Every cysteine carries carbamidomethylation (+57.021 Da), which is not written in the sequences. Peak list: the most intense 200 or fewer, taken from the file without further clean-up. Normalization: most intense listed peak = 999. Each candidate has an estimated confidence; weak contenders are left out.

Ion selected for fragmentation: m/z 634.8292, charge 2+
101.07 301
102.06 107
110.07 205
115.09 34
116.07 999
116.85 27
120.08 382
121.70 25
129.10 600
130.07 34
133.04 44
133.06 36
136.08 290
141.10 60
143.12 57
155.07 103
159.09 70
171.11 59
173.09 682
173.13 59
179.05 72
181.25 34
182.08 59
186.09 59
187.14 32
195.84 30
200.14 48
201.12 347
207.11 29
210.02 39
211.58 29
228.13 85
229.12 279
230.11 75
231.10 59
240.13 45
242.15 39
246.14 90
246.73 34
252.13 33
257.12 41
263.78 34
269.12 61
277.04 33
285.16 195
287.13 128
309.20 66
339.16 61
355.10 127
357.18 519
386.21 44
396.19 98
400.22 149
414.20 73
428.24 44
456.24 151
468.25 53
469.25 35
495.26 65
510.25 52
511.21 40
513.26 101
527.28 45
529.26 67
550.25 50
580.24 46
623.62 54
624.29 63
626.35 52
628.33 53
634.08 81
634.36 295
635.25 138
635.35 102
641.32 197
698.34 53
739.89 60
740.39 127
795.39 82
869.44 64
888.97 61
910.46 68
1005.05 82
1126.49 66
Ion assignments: 116.07 is y1 +P; 173.09 is y2 +G; 230.11 is y3 +G; 287.13 is y4 +G; 400.22 is y5 +L; 529.26 is y6 +E; 628.33 is y7 +V; 229.12 is b2 +DL; 357.18 is b3 +Q; 456.24 is b4 +V; 513.26 is b5 +G; 641.32 is b6 +Q; 740.39 is b7 +V; 869.44 is b8 +E; 269.12 is y4-H2O; 795.39 is y9-H2O; 339.16 is b3-H2O; 495.26 is b5-H2O; 624.29 is b6-NH3; 201.12 is a2; 143.12 is int. LG-CO; 171.11 is int. LG; 186.09 is int. GQ; 200.14 is int. QV-CO; 228.13 is int. QV; 242.15 is int. LQ; 285.16 is int. QVG; 414.20 is int. GQVE; 101.07 is imm Q; 102.06 is imm E
Top hit: DLQVGQVELGGGP (confident)
Modified residues: none
Elemental formula: C54H89N15O20
Calculated mass: 1267.6408 Da
Precursor mass error: +2.4 ppm
Intensity explained: 54%
Bonds covered: 11 of 12
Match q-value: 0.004
Measured neutral mass: 1267.644 Da

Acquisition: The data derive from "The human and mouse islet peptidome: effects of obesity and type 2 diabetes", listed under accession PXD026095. The study covers Homo sapiens and Mus musculus. Data were acquired on peptides that had not been treated with a protease. Measured on Q Exactive.